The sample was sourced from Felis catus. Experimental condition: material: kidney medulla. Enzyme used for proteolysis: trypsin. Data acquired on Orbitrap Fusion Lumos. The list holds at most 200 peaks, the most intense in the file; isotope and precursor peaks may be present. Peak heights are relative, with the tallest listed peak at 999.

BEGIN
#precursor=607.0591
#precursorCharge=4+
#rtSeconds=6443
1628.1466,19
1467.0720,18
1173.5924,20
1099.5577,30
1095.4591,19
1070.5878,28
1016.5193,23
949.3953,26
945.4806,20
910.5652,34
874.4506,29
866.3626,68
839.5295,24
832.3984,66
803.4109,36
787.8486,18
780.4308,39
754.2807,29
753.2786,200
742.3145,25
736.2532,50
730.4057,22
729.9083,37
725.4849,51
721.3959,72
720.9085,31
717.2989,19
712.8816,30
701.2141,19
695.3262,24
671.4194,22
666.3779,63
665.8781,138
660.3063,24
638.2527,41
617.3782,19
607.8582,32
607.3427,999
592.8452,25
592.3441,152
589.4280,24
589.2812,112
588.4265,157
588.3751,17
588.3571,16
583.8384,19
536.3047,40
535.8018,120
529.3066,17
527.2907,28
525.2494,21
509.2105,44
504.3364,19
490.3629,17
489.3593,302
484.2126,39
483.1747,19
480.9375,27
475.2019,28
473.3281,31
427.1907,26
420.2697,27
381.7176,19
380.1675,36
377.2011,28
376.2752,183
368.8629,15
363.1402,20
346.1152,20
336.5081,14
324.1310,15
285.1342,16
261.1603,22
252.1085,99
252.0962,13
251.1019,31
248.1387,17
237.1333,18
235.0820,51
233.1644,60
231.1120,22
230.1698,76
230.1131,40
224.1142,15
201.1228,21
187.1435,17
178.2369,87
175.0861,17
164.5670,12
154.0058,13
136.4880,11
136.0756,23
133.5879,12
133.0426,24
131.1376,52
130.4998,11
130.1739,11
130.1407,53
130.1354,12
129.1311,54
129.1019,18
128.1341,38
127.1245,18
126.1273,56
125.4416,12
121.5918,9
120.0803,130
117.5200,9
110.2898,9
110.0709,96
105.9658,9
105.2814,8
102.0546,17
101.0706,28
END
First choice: NHQEEDLTQFLC(cam)ANHVLK(tmt), near certain, 99%
Mods: carbamidomethylation on C12 and a TMT 6/10/11-plex tag on K18
Chemical formula: C102[13C]4H166N29[15N]O33S
Calculated mass: 2424.2059 Da
Bond coverage: 16 of 17
Source protein: Protein canopy homolog 3 (CNPY3, A0ABI8AFZ5)
Residues: 187-204
Organism: Felis catus
Precursor neutral mass: 2424.207 Da
Order taken from the database: N1-H2
Matched peaks:
* 376.2752 = y1
* 489.3593 = y2
* 588.4265 = y3
* 725.4849 = y4
* 839.5295 = y5
* 420.2697 = y5++
* 910.5652 = y6
* 1070.5878 = y7
* 535.8018 = y7++
* 592.3441 = y8++
* 665.8781 = y9++
* 729.9083 = y10++
* 780.4308 = y11++
* 252.1085 = b2
* 380.1675 = b3
* 509.2105 = b4
* 638.2527 = b5
* 753.2786 = b6
* 866.3626 = b7
* 484.2126 = b8++
* 1095.4591 = b9
* 527.2907 = y7-NH3++
* 721.3959 = y10-NH3++
* 235.0820 = b2-NH3
* 363.1402 = b3-NH3
* 736.2532 = b6-NH3
* 949.3953 = b8-H2O
* 475.2019 = b8-H2O++
* 224.1142 = a2
* 230.1131 = internal-TQ
* 233.1644 = internal-FL-CO
* 237.1333 = internal-HV
* 261.1603 = internal-FL
* 346.1152 = internal-C(cam)AN
* 483.1747 = internal-C(cam)ANH
* 101.0706 = imm(Q)
* 102.0546 = imm(E)
* 110.0709 = imm(H)
* 120.0803 = imm(F)
* 133.0426 = imm(C(cam))
* 230.1698 = cleaved tag
* 126.1273 = reporter
* 127.1245 = reporter
* 128.1341 = reporter
* 129.1311 = reporter
* 130.1354 = reporter
* 130.1407 = reporter
* 131.1376 = reporter
* 490.3629 = y2 iso1
* 536.3047 = y7++ iso1
* 589.4280 = y3 iso1
* 592.8452 = y8++ iso1
* 666.3779 = y9++ iso1
* 730.4057 = y10++ iso1
* 754.2807 = b6 iso1